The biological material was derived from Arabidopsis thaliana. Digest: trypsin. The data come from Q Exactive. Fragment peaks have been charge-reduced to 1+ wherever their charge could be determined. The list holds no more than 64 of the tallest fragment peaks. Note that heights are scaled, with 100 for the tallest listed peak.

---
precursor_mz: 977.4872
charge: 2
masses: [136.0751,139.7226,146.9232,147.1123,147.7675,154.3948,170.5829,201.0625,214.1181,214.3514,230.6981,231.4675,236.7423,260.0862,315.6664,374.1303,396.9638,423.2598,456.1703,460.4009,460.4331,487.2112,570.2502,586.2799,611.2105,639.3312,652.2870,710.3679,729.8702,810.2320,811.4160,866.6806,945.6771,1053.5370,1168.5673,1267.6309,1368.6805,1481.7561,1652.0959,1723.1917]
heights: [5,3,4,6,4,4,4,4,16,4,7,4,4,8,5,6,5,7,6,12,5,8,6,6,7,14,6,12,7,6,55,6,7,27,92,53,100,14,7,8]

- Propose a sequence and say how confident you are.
  VNSGDLTVDEITATDYLK
ID confidence: 0.99

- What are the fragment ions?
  {"immonium Y": 136.0751, "y(1)": 147.1123, "b(2)": 214.1181, "int SGD": 260.0862, "int NSGD": 374.1303, "y(3)": 423.2598, "b(5)-17": 456.1703, "b(6)": 586.2799, "y(5)": 639.3312, "y(6)": 710.3679, "y(7)": 811.4160, "y(9)": 1053.5370, "y(10)": 1168.5673, "y(11)": 1267.6309, "y(12)": 1368.6805, "y(13)": 1481.7561}

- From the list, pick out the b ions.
  b2 and b6.

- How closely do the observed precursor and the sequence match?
  Calc. m/z 977.4862, error +1.0 ppm.

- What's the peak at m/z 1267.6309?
  The peak at m/z 1267.6309 belongs to y(11), i.e. the last 11 residues (VDEITATDYLK), charge 1+.

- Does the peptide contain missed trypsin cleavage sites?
  None were missed.